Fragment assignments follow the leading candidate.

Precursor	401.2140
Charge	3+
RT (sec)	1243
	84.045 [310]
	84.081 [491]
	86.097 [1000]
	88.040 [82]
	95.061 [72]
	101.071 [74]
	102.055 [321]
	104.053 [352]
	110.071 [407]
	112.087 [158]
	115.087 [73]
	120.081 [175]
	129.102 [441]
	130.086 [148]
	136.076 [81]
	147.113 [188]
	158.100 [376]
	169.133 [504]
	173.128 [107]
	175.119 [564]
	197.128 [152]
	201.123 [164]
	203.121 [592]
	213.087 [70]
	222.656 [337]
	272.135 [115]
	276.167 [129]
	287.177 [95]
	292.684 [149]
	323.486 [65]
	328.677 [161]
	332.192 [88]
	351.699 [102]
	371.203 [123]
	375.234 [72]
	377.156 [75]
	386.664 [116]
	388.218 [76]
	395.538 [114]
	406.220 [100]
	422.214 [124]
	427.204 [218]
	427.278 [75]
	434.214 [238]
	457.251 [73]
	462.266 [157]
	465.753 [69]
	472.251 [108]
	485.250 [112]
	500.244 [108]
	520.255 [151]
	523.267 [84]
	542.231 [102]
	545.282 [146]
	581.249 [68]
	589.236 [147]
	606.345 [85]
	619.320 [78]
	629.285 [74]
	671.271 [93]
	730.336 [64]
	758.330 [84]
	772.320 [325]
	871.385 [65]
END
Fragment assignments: [(175.119, "y1"), (222.656, "y3^2"), (287.177, "y4^2"), (351.699, "y5^2"), (465.753, "y7^2"), (523.267, "y8^2"), (272.135, "b2"), (371.203, "b3"), (500.244, "b4"), (629.285, "b5"), (758.330, "b6"), (427.278, "y3-NH3"), (427.204, "b7-H2O^2"), (472.251, "a4"), (730.336, "a6"), (395.538, "prec-NH3^3"), (84.045, "imm(E-H2O)"), (86.097, "imm(L/I)"), (88.040, "imm(D)"), (102.055, "imm(E)"), (112.087, "imm(R-NH3)")]
Proposed peptides:
1. RDVEEELRR (confidence 99%)
Calculated mass: 1200.6211 Da
Mass error: -0.8 ppm
Backbone bonds with an ion: 7 of 8
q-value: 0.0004
Source protein: Desmoplakin (DSP, A0A671Y523)
Position in protein: 1252-1260
Organism: Sparus aurata
Order taken from the database: L7-R8

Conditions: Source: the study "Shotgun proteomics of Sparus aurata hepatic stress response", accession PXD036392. This one is from Sparus aurata. Experimental condition: material: liver; trial: overcrowding; time: 54 days. Enzyme used for proteolysis: trypsin. Source instrument: Q Exactive.